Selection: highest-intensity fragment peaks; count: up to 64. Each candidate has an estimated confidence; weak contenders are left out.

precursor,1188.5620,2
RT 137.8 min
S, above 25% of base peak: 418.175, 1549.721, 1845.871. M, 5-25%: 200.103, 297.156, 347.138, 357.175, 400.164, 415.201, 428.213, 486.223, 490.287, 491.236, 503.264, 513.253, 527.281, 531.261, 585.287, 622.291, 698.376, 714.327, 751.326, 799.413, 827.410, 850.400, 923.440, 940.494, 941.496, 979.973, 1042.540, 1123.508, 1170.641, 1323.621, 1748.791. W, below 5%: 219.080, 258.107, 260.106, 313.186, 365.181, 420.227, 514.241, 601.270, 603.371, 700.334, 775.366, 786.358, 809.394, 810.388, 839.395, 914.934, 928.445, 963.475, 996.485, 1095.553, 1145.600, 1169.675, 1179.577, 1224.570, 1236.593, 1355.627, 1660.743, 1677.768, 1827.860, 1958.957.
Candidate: SMQALPAQPESLC[Carbamidomethyl]IVEMGGTEK
P(correct): 0.99
Elemental formula: C99H166N26O35S3
Calculated mass: 2375.1171 Da
Precursor mass error: -3.2 ppm
Share of listed intensity explained: 74%
Bond coverage: 14 of 21
Protein: Splicing factor 3B subunit 3 (SF3B3, Q15393)
Protein's organism: Homo sapiens
Observed mass: 2375.109 Da
Assignments:
* 622.29 = y6
* 751.33 = y7
* 850.40 = y8
* 963.48 = y9
* 1123.51 = y10
* 1236.59 = y11
* 1323.62 = y12
* 1549.72 = y14
* 775.37 = y14++
* 1677.77 = y15
* 839.40 = y15++
* 1748.79 = y16
* 1845.87 = y17
* 923.44 = y17++
* 1958.96 = y18
* 979.97 = y18++
* 219.08 = b2
* 347.14 = b3
* 418.18 = b4
* 531.26 = b5
* 827.41 = b8
* 1660.74 = y15-NH3
* 1827.86 = y17-H2O
* 914.93 = y17-NH3++
* 400.16 = b4-H2O
* 513.25 = b5-H2O
* 514.24 = b5-NH3
* 809.39 = b8-H2O
* 810.39 = b8-NH3
* 503.26 = a5
* 799.41 = a8
* 1179.58 = prec-H2O++
* 200.10 = int(QA)
* 260.11 = int(MQ)
* 297.16 = int(PAQ)
* 313.19 = int(QAL)
* 700.33 = int(PESLC[Carbamidomethyl]I)

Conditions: Material from Homo sapiens was analysed. Sample conditions: material: cell lysate tryptic digest; method: 1D RP UHPLC-MS/MS, 240 min gradient. Tandem mass spectra were obtained by HCD.